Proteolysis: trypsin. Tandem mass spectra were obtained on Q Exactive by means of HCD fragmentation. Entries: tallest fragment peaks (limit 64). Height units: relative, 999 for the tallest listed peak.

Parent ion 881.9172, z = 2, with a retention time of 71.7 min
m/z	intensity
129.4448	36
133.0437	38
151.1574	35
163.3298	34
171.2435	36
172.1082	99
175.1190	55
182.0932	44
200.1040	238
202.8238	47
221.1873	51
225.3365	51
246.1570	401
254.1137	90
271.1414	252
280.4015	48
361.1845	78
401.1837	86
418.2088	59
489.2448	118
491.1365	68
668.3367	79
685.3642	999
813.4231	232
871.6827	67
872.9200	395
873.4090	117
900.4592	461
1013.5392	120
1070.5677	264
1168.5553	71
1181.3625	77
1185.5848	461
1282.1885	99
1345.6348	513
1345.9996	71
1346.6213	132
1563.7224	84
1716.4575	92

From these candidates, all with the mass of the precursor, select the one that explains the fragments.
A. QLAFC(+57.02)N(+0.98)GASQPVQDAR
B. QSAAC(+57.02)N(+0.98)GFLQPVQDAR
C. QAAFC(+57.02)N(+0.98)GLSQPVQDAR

Option C: QAAFC(+57.02)N(+0.98)GLSQPVQDAR. The b and y ion matches total 7 for A, 6 for B and 15 for C.

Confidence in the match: 99%
Annotation: 133.04 is C(cam) immonium; 172.11 is a_2; 175.12 is y_1; 182.09 is b_2-H2O; 200.10 is b_2; 246.16 is y_2; 254.11 is b_3-NH3; 271.14 is b_3; 361.18 is y_3; 401.18 is b_4-NH3; 418.21 is b_4; 489.24 is y_4; 668.34 is y_6-NH3; 685.36 is y_6; 813.42 is y_7; 872.92 is prec-H2O++; 873.41 is prec-NH3++; 900.46 is y_8; 1013.54 is y_9; 1070.57 is y_10; 1168.56 is y_11-NH3; 1185.58 is y_11; 1345.63 is y_12; 1563.72 is y_14